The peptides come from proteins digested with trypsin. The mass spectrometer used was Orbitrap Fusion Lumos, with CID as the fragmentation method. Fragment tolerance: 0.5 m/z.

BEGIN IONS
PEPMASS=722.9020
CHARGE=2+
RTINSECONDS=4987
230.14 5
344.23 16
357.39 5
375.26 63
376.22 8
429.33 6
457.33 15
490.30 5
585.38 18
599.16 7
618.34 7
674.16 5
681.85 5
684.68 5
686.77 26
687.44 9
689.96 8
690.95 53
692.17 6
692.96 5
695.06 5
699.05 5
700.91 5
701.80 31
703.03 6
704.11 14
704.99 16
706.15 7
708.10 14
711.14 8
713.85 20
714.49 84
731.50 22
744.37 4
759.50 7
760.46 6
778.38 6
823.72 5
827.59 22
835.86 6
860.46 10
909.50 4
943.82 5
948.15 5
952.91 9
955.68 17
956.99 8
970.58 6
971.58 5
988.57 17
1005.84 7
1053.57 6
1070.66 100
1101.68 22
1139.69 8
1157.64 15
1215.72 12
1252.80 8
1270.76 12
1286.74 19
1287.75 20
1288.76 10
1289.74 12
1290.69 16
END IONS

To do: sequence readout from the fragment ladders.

With m/z 722.9020 and charge 2+, the precursor has a neutral mass of 1443.789 Da.

The y ions, taken from the C-terminus, build up from water plus a proton (19.018):
y? 375.26: +356.24 = an unresolved gap
y? 490.30: +115.04 = D
y? 618.34: +128.04 = Q
y? 731.50: +113.16 = L/I
y? 860.46: +128.96 = E
y? 988.57: +128.11 = Q
y? 1101.68: +113.11 = L/I
The gap from the last y ion to the whole peptide (MH+) is 343.12, which corresponds to N with the terminal +229.16

b series read N-terminus first; origin at a proton (1.007):
b1 344.23: +343.22 = N with the terminal +229.16
b2 457.33: +113.10 = L/I
b3 585.38: +128.05 = Q
b5 827.59: +242.21 = a mass that would fit E + L/I, or N + Q
b6 955.68: +128.09 = Q
b7 1070.66: +114.98 = D
b8 1157.64: +86.98 = S
b9 1270.76: +113.12 = L/I
Mass difference, last b ion to MH+ minus H2O: 156.03 = R

The matched sequence, [TMT6plex]-NLQELQDSIR, has a theoretical mass of 1443.788 Da. The masses do not tell L from I, so that choice is not read from the ladders.

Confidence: very strong
Annotated peaks:
* 344.23 = b1
* 375.26 = y3
* 376.22 = y3 13C
* 429.33 = a2
* 457.33 = b2
* 490.30 = y4
* 585.38 = b3
* 618.34 = y5
* 713.85 = p-H2O++
* 731.50 = y6
* 827.59 = b5
* 860.46 = y7
* 955.68 = b6
* 970.58 = y8-H2O
* 988.57 = y8
* 1053.57 = b7-NH3
* 1070.66 = b7
* 1101.68 = y9
* 1139.69 = b8-H2O
* 1157.64 = b8
* 1252.80 = b9-H2O
* 1270.76 = b9